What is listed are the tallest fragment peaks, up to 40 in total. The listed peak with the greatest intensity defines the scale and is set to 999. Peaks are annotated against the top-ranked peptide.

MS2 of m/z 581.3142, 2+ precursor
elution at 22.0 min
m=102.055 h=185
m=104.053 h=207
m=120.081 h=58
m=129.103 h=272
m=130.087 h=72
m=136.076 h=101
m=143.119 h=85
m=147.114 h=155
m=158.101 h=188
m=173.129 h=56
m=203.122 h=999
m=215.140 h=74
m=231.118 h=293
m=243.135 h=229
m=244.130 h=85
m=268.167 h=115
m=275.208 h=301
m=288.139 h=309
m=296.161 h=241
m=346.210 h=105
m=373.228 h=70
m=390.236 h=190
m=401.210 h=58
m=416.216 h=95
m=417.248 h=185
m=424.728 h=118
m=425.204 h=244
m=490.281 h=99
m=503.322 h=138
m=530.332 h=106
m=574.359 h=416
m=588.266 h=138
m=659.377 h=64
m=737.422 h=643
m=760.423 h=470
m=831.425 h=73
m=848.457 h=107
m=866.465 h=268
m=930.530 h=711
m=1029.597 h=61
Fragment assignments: 147.114 = y(1); 275.208 = y(2); 390.236 = y(3); 503.322 = y(4); 574.359 = y(5); 737.422 = y(6); 866.465 = y(7); 490.281 = y(8)++; 296.161 = b(3); 425.204 = b(4); 588.266 = b(5); 129.103 = y(1)-H2O; 130.087 = y(1)-NH3; 848.457 = y(7)-H2O; 424.728 = y(7)-H2O++; 268.167 = a(3); 102.055 = immonium E; 136.076 = immonium Y
Putative peptide: (pyro)-QALEYAIDKK
How sure: 0.99
Modified residues: cyclisation to pyroglutamate on the N-terminus; Formula: C53H84N12O17; Monoisotopic mass: 1160.6077 Da; Explained intensity: 45%; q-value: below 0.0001; From protein: Periplasmic dipeptide transport protein (DEACI_3319, A0A8S0X6L4); Position in protein: 332-341; Precursor neutral mass: 1160.614 Da
Probably co-isolated: MVGITEIAAQK (2+), giving 231.118 = b(2); 288.139 = b(3); 346.210 = y(3); 417.248 = y(4); 530.332 = y(5); 659.377 = y(6); 760.423 = y(7); 930.530 = y(9); 1029.597 = y(10)

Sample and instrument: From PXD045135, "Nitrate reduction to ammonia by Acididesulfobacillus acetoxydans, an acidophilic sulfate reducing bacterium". Sample origin: Acididesulfobacillus acetoxydans. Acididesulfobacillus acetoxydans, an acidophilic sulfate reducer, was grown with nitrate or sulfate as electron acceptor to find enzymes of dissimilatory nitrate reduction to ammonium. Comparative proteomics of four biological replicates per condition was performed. Digestion: trypsin. The measurements used Orbitrap Exploris 480 as the mass spectrometer and HCD for fragmentation.